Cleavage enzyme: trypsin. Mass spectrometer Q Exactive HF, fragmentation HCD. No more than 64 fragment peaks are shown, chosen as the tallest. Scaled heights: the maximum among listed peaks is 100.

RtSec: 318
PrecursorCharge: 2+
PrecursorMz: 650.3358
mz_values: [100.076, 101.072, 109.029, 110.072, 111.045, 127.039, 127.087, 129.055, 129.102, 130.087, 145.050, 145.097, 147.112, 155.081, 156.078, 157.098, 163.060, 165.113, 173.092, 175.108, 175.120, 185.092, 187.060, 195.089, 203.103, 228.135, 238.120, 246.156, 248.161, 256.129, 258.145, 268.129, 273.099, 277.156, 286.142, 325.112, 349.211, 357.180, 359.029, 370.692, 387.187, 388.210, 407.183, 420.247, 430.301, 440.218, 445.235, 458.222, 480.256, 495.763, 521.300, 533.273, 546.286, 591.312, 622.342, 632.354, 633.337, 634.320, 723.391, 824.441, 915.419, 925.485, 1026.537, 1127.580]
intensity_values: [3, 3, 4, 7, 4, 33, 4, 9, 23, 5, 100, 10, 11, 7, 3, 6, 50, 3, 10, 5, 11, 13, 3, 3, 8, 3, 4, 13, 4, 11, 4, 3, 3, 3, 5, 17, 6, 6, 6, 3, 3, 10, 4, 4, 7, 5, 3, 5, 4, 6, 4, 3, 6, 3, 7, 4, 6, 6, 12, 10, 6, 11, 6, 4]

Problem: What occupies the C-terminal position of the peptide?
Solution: Lysine, written K.

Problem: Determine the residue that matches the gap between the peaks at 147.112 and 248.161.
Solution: The gap amounts to 101.049; the matching residue is threonine (T) at residue mass 101.048.

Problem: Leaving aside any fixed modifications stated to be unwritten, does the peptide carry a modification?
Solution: No.

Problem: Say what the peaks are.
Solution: 129.10 [y1-H2O], 130.09 [y1-NH3], 145.10 [a2], 147.11 [y1], 155.08 [b2-H2O], 173.09 [b2], 248.16 [y2], 256.13 [b3-H2O], 349.21 [y3], 357.18 [b4-H2O], 420.25 [y4], 458.22 [b5-H2O], 521.30 [y5], 622.34 [y6], 723.39 [y7], 824.44 [y8], 925.49 [y9], 1026.54 [y10], 1127.58 [y11]

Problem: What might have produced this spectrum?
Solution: ATTTTTTTTATTK [99%]

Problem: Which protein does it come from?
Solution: Uncharacterized protein (CHLRE_07g349200v5, A0A2K3DL49), residues 139 to 151.